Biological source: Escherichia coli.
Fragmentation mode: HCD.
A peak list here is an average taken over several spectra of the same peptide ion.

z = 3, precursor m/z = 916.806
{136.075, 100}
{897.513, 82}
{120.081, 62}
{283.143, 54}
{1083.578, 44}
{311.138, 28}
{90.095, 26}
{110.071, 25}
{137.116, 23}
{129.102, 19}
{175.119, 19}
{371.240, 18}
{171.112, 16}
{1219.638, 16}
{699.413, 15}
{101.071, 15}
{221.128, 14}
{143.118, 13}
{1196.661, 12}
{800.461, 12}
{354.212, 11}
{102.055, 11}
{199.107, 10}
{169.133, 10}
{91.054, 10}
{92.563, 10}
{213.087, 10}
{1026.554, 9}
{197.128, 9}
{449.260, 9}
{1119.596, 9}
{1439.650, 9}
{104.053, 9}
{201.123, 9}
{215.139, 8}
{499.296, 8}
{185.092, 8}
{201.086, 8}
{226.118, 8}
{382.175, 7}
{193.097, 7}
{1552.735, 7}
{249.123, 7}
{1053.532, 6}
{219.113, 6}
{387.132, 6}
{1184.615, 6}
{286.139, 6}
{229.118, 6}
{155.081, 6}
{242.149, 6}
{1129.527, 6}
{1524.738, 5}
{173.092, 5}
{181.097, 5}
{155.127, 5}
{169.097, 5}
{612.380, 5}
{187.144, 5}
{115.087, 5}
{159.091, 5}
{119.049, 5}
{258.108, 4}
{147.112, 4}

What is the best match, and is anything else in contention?
1. YFAETTALRPDCAIIGEPTSLQPVR: near certain

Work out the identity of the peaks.
  101.07 immonium Q
  102.06 immonium E
  120.08 immonium F
  136.08 immonium Y
  143.12 int. IG-CO
  155.08 int. TA-H2O
  169.13 int. PV-CO
  171.11 int. IG
  173.09 int. TA
  175.12 y1
  181.10 int. PT-H2O
  185.09 int. PD-CO
  197.13 int. PV
  199.11 int. PT
  201.09 int. AE
  201.12 int. SL
  213.09 int. PD
  219.11 int. FA
  226.12 int. QP
  242.15 int. LQ
  283.14 a2
  286.14 int. PTS
  311.14 b2
  354.21 y3-NH3
  371.24 y3
  382.18 b3
  387.13 int. PDCA
  449.26 y8^2
  499.30 y4
  612.38 y5
  699.41 y6
  800.46 y7
  897.51 y8
  1026.55 y9
  1053.53 b9
  1083.58 y10
  1119.60 y21^2
  1196.66 y11
  1219.64 y23^2
  1439.65 b13
  1524.74 a14
  1552.74 b14

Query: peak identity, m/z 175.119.
The m/z 175.119 peak is y1, meaning the last residue (R), charge 1+.